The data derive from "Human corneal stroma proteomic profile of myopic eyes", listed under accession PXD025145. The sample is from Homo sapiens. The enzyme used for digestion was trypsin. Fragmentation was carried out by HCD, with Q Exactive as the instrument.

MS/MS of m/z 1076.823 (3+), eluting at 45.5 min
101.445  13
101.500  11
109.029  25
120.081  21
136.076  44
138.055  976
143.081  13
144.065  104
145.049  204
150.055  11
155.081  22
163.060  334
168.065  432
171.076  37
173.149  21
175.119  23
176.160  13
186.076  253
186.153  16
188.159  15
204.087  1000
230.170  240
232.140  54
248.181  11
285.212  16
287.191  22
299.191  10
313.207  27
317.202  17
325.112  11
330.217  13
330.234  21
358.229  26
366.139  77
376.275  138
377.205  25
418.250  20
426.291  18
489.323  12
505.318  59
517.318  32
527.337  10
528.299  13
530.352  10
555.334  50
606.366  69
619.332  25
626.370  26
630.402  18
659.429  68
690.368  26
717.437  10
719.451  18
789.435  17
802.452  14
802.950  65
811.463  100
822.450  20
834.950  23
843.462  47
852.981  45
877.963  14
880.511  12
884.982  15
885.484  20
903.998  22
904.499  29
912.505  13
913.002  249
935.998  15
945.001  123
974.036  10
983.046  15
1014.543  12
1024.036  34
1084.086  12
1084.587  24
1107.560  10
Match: (+229.16)-M(+15.99)LEAYN(+1540.53)LTEK(+229.16) with an M+2 precursor
Est. probability: 0.90
Modified residues: a TMT 6/10/11-plex tag on the N-terminus, oxidation on M1, an N-glycan of composition HexNAc2Hex7 on N6 and a TMT 6/10/11-plex tag on K10 | Molecular formula: C127[13C]8H222N16[15N]2O68S | Calculated mass: 3225.4397 Da | Cleavages seen: 7 of 9 | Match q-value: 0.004 | Taxon: Homo sapiens | Measured neutral mass: 3227.447 Da (M+2 peak) | Stretches of unproven order: L2-E3, Y5-N6
Peak identities:
  136.08 imm. Y
  138.06 ox HexNAc fragment
  144.07 ox HexNAc fragment
  168.07 ox HexNAc-2H2O
  186.08 ox HexNAc-H2O
  204.09 ox HexNAc
  230.17 cleaved tag
  366.14 ox HexHexNAc
  376.28 y1
  377.21 b1
  426.29 b2-CH4SO
  505.32 y2
  555.33 b3-CH4SO
  606.37 y3
  619.33 b3
  626.37 b4-CH4SO
  690.37 b4
  719.45 y4
  789.44 b5-CH4SO
  843.46 Y0^2+
  945.00 Y1^2+